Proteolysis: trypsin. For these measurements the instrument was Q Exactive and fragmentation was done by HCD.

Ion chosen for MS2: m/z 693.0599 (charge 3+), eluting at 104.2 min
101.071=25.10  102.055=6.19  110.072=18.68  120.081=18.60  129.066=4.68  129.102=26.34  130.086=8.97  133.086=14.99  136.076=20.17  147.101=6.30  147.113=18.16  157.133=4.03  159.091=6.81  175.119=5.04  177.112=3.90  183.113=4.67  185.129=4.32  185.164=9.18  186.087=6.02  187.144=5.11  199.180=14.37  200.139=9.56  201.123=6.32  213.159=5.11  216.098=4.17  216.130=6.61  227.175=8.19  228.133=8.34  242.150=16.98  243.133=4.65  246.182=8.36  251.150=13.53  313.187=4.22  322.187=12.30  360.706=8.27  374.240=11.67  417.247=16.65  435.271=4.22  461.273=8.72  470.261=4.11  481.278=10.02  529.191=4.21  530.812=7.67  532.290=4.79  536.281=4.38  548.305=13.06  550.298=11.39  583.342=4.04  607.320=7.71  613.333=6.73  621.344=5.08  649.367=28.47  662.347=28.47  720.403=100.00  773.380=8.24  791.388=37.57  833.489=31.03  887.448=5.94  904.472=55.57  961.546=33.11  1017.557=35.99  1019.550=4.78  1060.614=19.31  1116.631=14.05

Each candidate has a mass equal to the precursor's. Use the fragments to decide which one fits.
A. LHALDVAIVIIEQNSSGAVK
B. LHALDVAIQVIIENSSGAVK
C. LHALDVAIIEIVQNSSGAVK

B

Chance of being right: 0.99
Annotated peaks:
101.071	imm(Q)
102.055	imm(E)
110.072	imm(H)
129.066	internal GA
129.102	y1-H2O
130.086	y1-NH3
147.113	y1
157.133	internal AL-CO
185.129	internal AL
185.164	internal VI-CO
199.180	internal II-CO
200.139	internal QV-CO
213.159	internal VI
216.098	internal SGA
227.175	internal II
228.133	internal QV
242.150	internal IQ
243.133	internal IE
246.182	y2
251.150	b2
313.187	internal AIQ
322.187	b3
360.706	b7++
374.240	y4
417.247	b8++
435.271	b4
461.273	y5
470.261	internal IIEN
481.278	b9++
530.812	b10++
532.290	b5-H2O
548.305	y6
550.298	b5
649.367	b6
662.347	y7
720.403	b7
773.380	y8-H2O
791.388	y8
833.489	b8
887.448	y9-NH3
904.472	y9
961.546	b9
1017.557	y10
1060.614	b10
1116.631	y11